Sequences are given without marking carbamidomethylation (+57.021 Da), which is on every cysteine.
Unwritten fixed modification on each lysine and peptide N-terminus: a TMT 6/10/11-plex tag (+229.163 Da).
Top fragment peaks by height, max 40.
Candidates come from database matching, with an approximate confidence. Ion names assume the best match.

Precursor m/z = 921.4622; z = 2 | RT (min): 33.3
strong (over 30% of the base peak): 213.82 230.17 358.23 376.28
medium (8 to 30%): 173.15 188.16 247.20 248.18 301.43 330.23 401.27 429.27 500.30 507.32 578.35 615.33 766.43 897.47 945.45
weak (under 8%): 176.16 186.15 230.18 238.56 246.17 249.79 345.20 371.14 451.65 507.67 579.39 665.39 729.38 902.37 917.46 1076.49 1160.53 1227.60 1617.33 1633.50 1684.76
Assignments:
376.28	y1+ +K
507.32	y2+ +M
578.35	y3+ +A
665.39	y4+ +S
766.43	y5+ +T
897.47	y6+ +M
1227.60	y9+ +NSE
358.23	b1+ +Q
429.27	b2+ +A
500.30	b3+ +A
615.33	b4+ +D
729.38	b5+ +N
945.45	b7+ +SE
1076.49	b8+ +M
330.23	a1+
401.27	a2+
917.46	a7+
230.17	whole tag
Rank 1: QAADNSEMTSAMK, 0.99
Formula: C69[13C]8H130N18[15N]2O27S2
Matched intensity: 68%
Cleavages seen: 11 of 12
Source protein: Transcriptional regulator ATRX (Atrx, Q61687)
Location: 377-389
Neutral mass: 1840.910 Da
Stretches of unproven order: S6-E7

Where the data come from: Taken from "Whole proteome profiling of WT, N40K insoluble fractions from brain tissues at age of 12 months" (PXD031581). The specimen is from Mus musculus. Sample conditions: run type: fraction series; material: hippocampus; time: 12 months of age; extract: RIPA-insoluble fraction (8 M urea, 2% SDS); tmt mix: wild type and N40K transgenic; fraction: 32. enzyme=trypsin. Peptides were fragmented with HCD and the spectra were recorded on Q Exactive HF.